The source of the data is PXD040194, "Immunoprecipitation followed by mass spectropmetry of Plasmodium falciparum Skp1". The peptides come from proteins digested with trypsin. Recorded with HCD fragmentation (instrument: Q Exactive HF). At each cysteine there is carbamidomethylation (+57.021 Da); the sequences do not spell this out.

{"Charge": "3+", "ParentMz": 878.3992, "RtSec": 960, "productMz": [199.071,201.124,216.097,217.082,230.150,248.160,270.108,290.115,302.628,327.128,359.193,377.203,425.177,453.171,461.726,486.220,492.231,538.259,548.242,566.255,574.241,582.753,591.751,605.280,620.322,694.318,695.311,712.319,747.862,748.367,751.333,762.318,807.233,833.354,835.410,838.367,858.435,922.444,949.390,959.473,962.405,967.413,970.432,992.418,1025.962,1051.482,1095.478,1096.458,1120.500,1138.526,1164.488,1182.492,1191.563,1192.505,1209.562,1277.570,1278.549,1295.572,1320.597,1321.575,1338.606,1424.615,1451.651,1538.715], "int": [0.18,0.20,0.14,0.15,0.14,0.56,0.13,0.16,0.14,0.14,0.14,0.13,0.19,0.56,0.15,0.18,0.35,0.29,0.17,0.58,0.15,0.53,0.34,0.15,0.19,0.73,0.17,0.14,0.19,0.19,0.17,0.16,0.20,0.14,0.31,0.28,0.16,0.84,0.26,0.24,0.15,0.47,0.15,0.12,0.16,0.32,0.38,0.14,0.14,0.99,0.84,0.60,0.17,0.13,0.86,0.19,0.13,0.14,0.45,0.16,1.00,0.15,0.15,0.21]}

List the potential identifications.
  GEEHLQGSEQSIEASESSQKDETK | 99%

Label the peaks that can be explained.
y2	248.160
y3	377.203
y4	492.231
y5	620.322
y7	835.410
y8	922.444
y8(2+)	461.726
y9	1051.482
y10	1138.526
y11	1209.562
y11(2+)	605.280
y12	1338.606
y14	1538.715
y18(2+)	970.432
b4	453.171
b5	566.255
b6	694.318
b7	751.333
b8	838.367
b9	967.413
b10	1095.478
b10(2+)	548.242
b11	1182.492
b11(2+)	591.751
b12	1295.572
b13	1424.615
y2-18	230.150
y3-18	359.193
y10-18	1120.500
y11-18	1191.563
y12-18	1320.597
y12-17	1321.575
y19-17(2+)	1025.962
b9-18	949.390
b11-18	1164.488
b11-18(2+)	582.753
b12-18	1277.570
b12-17	1278.549
a4	425.177
a5	538.259
internal SE-18	199.071
internal SI	201.124
internal QS	216.097
internal SE	217.082